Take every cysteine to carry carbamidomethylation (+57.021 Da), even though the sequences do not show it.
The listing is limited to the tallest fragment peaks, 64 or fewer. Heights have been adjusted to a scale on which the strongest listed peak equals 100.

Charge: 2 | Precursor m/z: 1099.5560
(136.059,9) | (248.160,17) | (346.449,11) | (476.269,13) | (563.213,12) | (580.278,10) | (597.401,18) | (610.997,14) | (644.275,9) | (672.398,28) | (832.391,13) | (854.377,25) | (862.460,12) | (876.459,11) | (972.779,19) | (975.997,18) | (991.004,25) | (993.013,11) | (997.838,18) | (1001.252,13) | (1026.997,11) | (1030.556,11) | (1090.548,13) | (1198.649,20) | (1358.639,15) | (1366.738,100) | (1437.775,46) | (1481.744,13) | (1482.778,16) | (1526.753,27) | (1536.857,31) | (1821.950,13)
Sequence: unassigned
Neutral mass: 2197.097 Da

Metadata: Protease: trypsin. Which instrument and fragmentation? LTQ Orbitrap Elite and HCD.